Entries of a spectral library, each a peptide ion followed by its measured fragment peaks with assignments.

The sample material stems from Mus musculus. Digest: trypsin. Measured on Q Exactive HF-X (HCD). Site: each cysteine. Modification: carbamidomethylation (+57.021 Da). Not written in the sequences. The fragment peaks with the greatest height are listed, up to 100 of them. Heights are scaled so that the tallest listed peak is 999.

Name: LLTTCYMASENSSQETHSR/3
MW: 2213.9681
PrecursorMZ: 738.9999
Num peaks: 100
102.056 41 imm. E
110.072 37 imm. H
120.081 72
129.103 228
130.086 64
133.043 126 imm. C(cam)
136.076 67 imm. Y
147.113 100
157.097 67
159.113 77
170.093 75
175.106 36 internal TT-CO
175.120 69 y1
185.093 85 internal TT-H2O
187.108 72
199.181 704 a2
203.103 53 internal TT
205.100 53
213.087 110
215.139 56 internal LT
215.789 160
216.135 94
218.096 71
227.176 376 b2
246.091 49
260.088 39
260.197 96
262.086 65 internal TC
262.151 119 y2
287.172 63
296.108 55 internal CY-CO
303.912 60
303.954 41
310.214 48 b3-H2O
324.102 71 internal CY
328.224 70 b3
345.124 52 internal TTC-H2O
363.136 34 internal TTC
399.153 54
399.211 101 y3
411.262 47 b4-H2O
425.150 55 internal TCY
435.186 39
445.242 49
455.143 56 internal CYM
500.261 97 y4
526.193 48 internal TTCY
528.194 39
543.314 230
615.347 43
629.306 103 y5
631.270 95 y11++
631.785 56
636.790 67
645.797 999
658.281 51 y12-NH3++
666.793 141 y12++
682.349 50
689.313 144
689.801 80
721.318 38
726.991 56
729.840 34
730.361 73
732.316 163 y13++
732.992 69 precursor-H2O+++
748.283 50
757.354 85 y6
763.398 102
813.844 158 y14++
830.362 91
844.391 122 y7
863.473 55
885.349 42 y15-NH3++
892.436 88
893.859 218 y15++
929.432 66
931.424 101 y8
944.382 120 y16++
969.452 49
976.908 39
977.899 39
985.905 38 y17-H2O++
986.405 80 y17-NH3++
994.910 203 y17++
1033.579 110
1034.565 39
1045.461 164 y9
1078.506 85
1104.598 41
1105.624 35
1174.511 65 y10
1191.633 72
1193.530 80
1261.541 205 y11
1262.667 105
1263.647 54
1290.585 87
1332.570 125 y12
1463.605 67 y13
Probability correct: 0.99

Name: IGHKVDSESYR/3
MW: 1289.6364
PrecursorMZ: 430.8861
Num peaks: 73
101.072 142
102.055 102 imm. E
110.072 244 imm. H
120.081 127
129.102 999
129.113 66 imm. R
136.062 90
146.414 77
155.119 90
169.134 62
171.113 204 b2
175.120 221 y1
178.062 98
195.088 222
197.127 55
200.105 65
200.639 65
212.104 60
217.021 50
217.046 378
217.432 54
218.124 89
261.202 57
266.162 56
267.656 84
276.169 146
285.175 82
290.167 73 b3-H2O
290.659 109
299.171 93
303.936 231
325.684 67 b6++
347.224 352
369.226 557
370.901 120
374.184 83 y9+++
382.211 213
383.681 56
393.190 85 y10+++
399.238 147
410.240 51
416.258 57
424.924 300
425.215 177 y3
426.465 74
437.276 75
446.277 240
492.245 85 y8++
497.319 284
501.795 87
502.290 71
504.290 73
532.250 62
554.260 67 y4
560.774 107 y9++
571.772 111
572.820 75
581.342 234
581.852 73
589.282 300 y10++
596.394 99
597.331 82
606.335 63
615.278 96
641.288 135 y5
693.444 799
715.391 59
756.316 94 y6
793.455 82
794.473 84
855.391 176 y7
891.540 262
983.479 129 y8
Probability correct: 0.99

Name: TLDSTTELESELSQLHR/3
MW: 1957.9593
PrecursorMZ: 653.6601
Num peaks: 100
101.071 45 imm. Q
102.056 45 imm. E
104.053 17
110.072 38 imm. H
120.081 131
129.066 30
129.103 76
130.066 14
130.086 26
133.043 21
136.076 47
143.118 39
147.113 66
157.134 84
159.091 69
171.113 16
173.129 18
175.119 82 y1
185.129 108
187.144 637 a2
197.128 30 b2-H2O
199.181 17
201.124 22
203.121 64
215.139 174 b2
216.172 14
227.176 16
229.119 17
231.097 18
231.121 22
240.098 77
243.134 17
244.166 33
258.109 25
286.103 21
288.135 16
311.136 22
312.180 37 y2
330.166 38 b3
369.141 16
387.150 22
425.263 26 y3
426.163 33
446.274 20
490.811 34
498.183 19
516.196 30
531.316 29
534.199 18
537.757 16
539.338 999
545.224 25
553.321 25 y4
573.232 15
582.211 27
606.327 21 y10++
618.330 62
640.354 76 y5
644.291 29
644.400 28
647.680 19
662.331 34 y11-NH3++
683.258 26
715.444 40
716.435 16
719.352 15
721.366 28 y12++
733.356 25
742.377 17
753.438 58 y6
754.868 14
771.890 16 y13++
772.391 22 y13++ iso1
776.416 28
777.400 26
815.409 43 y14++
818.481 45
830.459 17
838.405 41
862.508 24
863.916 17 y15-H2O++
864.411 24 y15-NH3++
872.923 93 y15++
882.483 32 y7
887.938 27
905.447 40
919.434 46
923.455 17
931.568 33
969.512 110 y8
977.537 23
980.620 33
1032.522 45
1048.574 34
1077.668 61
1091.528 24
1092.545 22
1098.555 93 y9
1131.582 39
1211.639 49 y10
Probability correct: 0.99

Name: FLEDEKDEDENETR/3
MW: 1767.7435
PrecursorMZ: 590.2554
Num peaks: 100
102.055 107 imm. E
120.081 999 imm. F
129.102 447
130.087 39
147.113 87
175.119 97 y1
183.150 56
185.057 42
185.092 38
199.071 56
203.065 30
215.139 37
216.098 138
226.083 79
227.066 36 internal ED-H2O
233.165 714 a2
240.133 83 internal EK-H2O
244.093 280
245.074 33 internal ED
249.091 57
258.144 39 internal EK
259.074 36
261.160 199 b2
276.167 155 y2
277.085 108
303.939 57
313.187 36
315.130 123
372.150 111
390.166 67
405.207 52 y3
457.239 31
485.235 30
519.255 81 y4
522.752 30
533.261 56
559.282 98
568.245 95 y9++
571.811 31
573.265 44
581.289 36
581.781 60
585.807 60
586.053 36
594.266 77
594.809 167
595.292 120
596.266 107
599.231 33
617.240 37 b10-NH3++
623.763 97 y10-H2O++
632.768 133 y10++
646.344 45
647.346 49
648.291 110 y5
664.333 47
690.281 161 y11++
691.271 38
693.336 105
694.338 197
695.337 223
699.876 31
700.391 51
728.393 34
733.390 53
734.385 93
736.791 37
745.798 318 y12-H2O++
747.401 61
748.384 34
754.803 479 y12++
763.320 87 y6
775.377 63
792.392 106
807.416 36
808.416 61
811.343 181 y13++
832.416 46
833.444 34
841.474 34
845.432 33
861.309 32
863.445 60
864.445 156
865.445 247
876.437 60
889.436 80
892.366 83 y7
905.473 157
906.455 50
934.476 32
935.481 146
936.481 310
977.480 31
1007.390 220 y8
1034.511 30
1044.500 30
1075.513 44
1135.475 36 y9
1188.608 72
Probability correct: 0.99

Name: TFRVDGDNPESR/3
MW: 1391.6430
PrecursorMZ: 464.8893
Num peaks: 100
101.071 60
102.056 165 imm. E
110.072 172
112.087 60 imm. R-NH3
115.087 53
120.081 533 imm. F
127.087 77
129.066 73
129.103 696
130.065 51
130.086 83
136.076 329
147.113 95
155.082 78
158.093 55 y1-NH3
159.113 116
173.092 51
173.129 120
175.120 283 y1
181.097 63
183.076 53
183.113 126
199.108 69
200.103 297
201.124 610
211.107 63
216.170 188
216.195 50
221.129 214 a2
227.103 97
229.119 337
235.622 62 y4-H2O++
244.627 548 y4++
249.160 46
250.645 55
260.138 122
262.151 266 y2
274.187 52
284.622 185
285.167 66
288.134 53
288.203 101
289.163 48
303.910 77
303.954 85
322.180 132
340.153 47
350.685 94
363.167 53
366.698 61
373.184 165 y3-H2O
391.193 276 y3
392.206 96
405.225 47 b3
413.227 78
417.243 55
418.207 62
436.214 59
450.750 61
451.243 62
452.226 66
459.588 46
473.723 75
488.247 645 y4
500.286 118
535.975 78
536.294 128
539.291 51
543.254 63
546.289 69
557.274 54
569.326 76
569.656 227
571.321 61
572.772 45 y10++
602.297 83 y5
605.345 49
619.320 116 b5
636.343 97
640.338 132
643.336 101
652.358 62
657.309 75
658.357 61
661.364 70
676.338 62 b6
690.331 73
691.310 44
700.363 999
702.360 54
773.369 107 b7-H2O
788.351 51
790.391 46
791.372 362 b7
808.388 105
829.407 217
888.388 75 b8-NH3
905.418 178 b8
906.406 105
923.398 81
Probability correct: 0.99

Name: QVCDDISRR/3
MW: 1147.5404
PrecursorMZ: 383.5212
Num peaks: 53
102.055 87
110.072 427
120.081 102
129.103 323
130.086 61
133.044 214 imm. C(cam)
136.076 89
147.114 66
155.082 48
155.118 49
157.134 39
159.077 43
173.093 80
175.119 293 y1
182.129 176
183.113 695 internal IS-H2O
183.150 38
184.715 43
191.118 76
195.089 44
200.140 91 a2
201.086 47
201.124 50 internal IS
210.124 68 b2-H2O
211.108 77 b2-NH3
213.114 40
216.330 379
223.155 64
251.149 70
266.172 609 y4++
297.081 38
302.137 56
303.947 151
307.813 102 y7+++
308.147 118 y7+++ iso1
312.181 46
323.685 404 y5++
366.768 43
377.517 845 precursor-H2O+++
379.709 50
381.198 436 y6++
391.091 83 internal CDD
401.225 158 y3-NH3
452.703 194 y7-NH3++
461.214 999 y7++
495.227 49
510.749 128 y8++
514.307 55 y4-NH3
566.255 82
571.816 64
600.207 145 b5-H2O
615.332 90
672.293 63
Probability correct: 0.99